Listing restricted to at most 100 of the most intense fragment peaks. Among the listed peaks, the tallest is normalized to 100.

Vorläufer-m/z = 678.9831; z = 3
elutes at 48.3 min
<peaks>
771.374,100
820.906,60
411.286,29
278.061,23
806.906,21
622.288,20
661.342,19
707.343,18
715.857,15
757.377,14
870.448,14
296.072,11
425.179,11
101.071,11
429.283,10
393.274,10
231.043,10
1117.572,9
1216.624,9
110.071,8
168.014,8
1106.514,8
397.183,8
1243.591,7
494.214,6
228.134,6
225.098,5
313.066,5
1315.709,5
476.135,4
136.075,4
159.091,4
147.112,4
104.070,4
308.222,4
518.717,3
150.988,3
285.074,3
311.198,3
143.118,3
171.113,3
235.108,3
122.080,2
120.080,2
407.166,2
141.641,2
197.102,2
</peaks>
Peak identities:
771.374  b14 2+
820.906  b15 2+
278.061  y2-H2O
622.288  b11 2+
707.343  b13 2+
870.448  b16 2+
296.072  y2
425.179  b4
101.071  Imm-Q
110.071  Imm-H
168.014  y1
1106.514  b10
397.183  a4
1243.591  b11
494.214  y4
228.134  int NI
225.098  int SH
143.118  int LG-CO
171.113  int LG
407.166  b4-H2O
197.102  int SH-CO
Ranking:
1. AESHPEVNIEHLGQVVQC(mmts) (90%)
PTMs: methylthio (MMTS) blocking on C18
Chemical formula: C85H135N25O29S2
Monoisotopic mass: 2033.9299 Da
Precursor error: -1.2 ppm
Matched intensity: 62%
From protein: Mucin-5AC (MUC5AC, P98088)
Protein's organism: Homo sapiens
Order taken from the database: A1-H4, P5-E10, L12-G13

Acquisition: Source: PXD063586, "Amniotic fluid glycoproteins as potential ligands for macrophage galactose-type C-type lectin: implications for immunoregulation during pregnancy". Organism: Homo sapiens. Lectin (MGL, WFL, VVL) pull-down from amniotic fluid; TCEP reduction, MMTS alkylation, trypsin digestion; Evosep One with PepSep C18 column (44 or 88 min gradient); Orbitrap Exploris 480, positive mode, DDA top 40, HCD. Sample details: material: amniotic fluid. The enzyme used for digestion was trypsin. The peptides were measured on Orbitrap Exploris 480.